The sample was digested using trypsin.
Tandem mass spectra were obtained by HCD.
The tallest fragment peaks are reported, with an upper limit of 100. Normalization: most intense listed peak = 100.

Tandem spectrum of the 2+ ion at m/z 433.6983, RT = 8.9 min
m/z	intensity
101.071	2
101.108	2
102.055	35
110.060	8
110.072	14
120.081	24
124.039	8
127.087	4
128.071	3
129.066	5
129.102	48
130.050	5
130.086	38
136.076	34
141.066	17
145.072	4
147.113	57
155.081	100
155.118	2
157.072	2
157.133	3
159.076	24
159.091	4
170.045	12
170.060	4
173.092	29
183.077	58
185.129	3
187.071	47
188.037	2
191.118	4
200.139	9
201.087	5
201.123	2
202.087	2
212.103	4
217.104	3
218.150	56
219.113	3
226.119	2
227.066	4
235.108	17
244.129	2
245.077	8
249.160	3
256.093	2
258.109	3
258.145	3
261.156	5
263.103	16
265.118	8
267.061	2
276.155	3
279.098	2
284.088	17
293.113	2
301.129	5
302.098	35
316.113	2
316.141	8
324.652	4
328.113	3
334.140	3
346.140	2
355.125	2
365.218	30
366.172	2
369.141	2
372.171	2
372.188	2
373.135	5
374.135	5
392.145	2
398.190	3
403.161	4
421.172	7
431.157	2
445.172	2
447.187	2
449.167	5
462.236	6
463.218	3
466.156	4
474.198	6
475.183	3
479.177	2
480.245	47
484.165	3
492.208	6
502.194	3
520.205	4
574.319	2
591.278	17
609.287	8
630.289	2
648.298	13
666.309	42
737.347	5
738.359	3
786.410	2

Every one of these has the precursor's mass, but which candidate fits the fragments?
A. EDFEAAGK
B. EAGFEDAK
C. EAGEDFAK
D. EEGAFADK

Option: C; peptide: EAGEDFAK. Matched b and y fragment ions: 4 for A, 7 for B, 9 for C and 4 for D.

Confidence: secure
Peaks accounted for: y1 (147.113), y2 (218.150), y3 (365.218), y4 (480.245), y5 (609.287), y6 (666.309), y7 (737.347), b2 (201.087), b3 (258.109), y1-H2O (129.102), y1-NH3 (130.086), y2-H2O (200.139), y2-NH3 (201.123), y4-H2O (462.236), y4-NH3 (463.218), y5-H2O (591.278), y6-H2O (648.298), y6-H2O++ (324.652), b2-H2O (183.077), b4-H2O (369.141), b5-H2O (484.165), a1 (102.055), a2 (173.092), AG-CO internal (101.071), AG internal (129.066), GE-CO internal (159.076), GE internal (187.071), FA-CO internal (191.118), FA internal (219.113), ED-H2O internal (227.066), DF-CO internal (235.108), ED internal (245.077), DF internal (263.103), GED-H2O internal (284.088), GED internal (302.098), DFA internal (334.140), AGED internal (373.135), EDF-H2O internal (374.135), EDF internal (392.145), GEDF internal (449.167), imm K (101.108), imm F (120.081)